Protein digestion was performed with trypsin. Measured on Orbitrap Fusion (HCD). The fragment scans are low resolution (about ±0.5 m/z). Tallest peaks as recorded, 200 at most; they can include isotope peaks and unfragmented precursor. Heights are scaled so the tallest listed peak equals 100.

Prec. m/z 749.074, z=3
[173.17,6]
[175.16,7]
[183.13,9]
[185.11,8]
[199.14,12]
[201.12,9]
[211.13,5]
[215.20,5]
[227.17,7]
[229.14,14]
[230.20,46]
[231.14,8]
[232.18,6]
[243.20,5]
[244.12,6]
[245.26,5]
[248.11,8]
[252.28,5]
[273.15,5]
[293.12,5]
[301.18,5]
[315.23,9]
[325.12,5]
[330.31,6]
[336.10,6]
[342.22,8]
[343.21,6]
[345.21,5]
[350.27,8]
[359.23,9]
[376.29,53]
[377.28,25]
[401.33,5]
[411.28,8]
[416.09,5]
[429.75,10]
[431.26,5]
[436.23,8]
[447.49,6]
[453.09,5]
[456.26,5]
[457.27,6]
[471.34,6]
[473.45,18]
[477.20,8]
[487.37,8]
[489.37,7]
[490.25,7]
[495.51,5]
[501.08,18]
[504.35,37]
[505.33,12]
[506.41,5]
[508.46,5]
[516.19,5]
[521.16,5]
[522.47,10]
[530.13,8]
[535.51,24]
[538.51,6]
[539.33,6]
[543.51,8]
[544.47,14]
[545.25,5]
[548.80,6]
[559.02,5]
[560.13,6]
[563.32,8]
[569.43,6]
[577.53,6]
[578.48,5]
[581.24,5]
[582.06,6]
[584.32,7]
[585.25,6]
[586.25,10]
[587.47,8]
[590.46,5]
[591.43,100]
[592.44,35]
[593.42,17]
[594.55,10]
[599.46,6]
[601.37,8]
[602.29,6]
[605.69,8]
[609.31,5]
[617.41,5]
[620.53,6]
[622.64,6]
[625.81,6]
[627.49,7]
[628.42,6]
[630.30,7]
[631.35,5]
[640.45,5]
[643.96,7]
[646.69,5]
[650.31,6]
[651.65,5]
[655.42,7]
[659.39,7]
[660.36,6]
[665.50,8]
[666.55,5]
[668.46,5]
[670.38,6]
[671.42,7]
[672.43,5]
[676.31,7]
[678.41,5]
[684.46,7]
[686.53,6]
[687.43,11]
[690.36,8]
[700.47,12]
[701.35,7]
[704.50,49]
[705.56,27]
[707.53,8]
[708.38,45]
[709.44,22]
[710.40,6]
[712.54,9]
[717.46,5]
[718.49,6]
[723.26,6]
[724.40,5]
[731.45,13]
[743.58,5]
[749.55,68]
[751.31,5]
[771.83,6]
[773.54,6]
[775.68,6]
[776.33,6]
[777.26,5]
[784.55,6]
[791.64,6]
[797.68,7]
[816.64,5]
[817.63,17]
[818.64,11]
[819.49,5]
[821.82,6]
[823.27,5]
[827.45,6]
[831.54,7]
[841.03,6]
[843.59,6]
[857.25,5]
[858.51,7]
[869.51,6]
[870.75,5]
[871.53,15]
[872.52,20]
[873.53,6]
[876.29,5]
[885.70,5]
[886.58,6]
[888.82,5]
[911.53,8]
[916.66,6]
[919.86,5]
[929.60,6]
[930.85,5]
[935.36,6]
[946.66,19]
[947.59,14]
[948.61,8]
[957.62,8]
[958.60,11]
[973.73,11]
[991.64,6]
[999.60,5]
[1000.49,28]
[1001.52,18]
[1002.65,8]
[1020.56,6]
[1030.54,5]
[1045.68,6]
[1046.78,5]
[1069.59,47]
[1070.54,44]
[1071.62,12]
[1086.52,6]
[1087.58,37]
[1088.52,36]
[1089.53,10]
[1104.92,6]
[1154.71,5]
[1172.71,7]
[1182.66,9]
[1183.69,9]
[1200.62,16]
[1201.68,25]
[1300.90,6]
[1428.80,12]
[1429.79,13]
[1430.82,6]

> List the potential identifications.
(tmt)-EYADYESLVEIISQK(tmt)
Probability: 99%

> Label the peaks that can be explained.
359.23 b1, 376.29 y1, 487.37 y2-NH3, 504.35 y2, 505.33 y2+i, 522.47 b2, 535.51 b7-H2O²⁺, 544.47 b7²⁺, 591.43 y3, 592.44 y3+i, 687.43 y4-NH3, 704.50 y4, 705.56 y4+i, 708.38 b4, 709.44 b4+i, 817.63 y5, 818.64 y5+i, 871.53 b5 or b13²⁺, 946.66 y6, 947.59 y6+i, 1000.49 b6, 1001.52 b6+i, 1045.68 y7, 1087.58 b7, 1200.62 b8, 1428.80 b10, 1429.79 b10+i

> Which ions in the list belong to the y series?
y1, y2, y3, y4, y5, y6 and y7.

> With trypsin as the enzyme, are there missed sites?
The peptide contains none.

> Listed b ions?
b1, b2, b4, b6, b7, b8 and b10.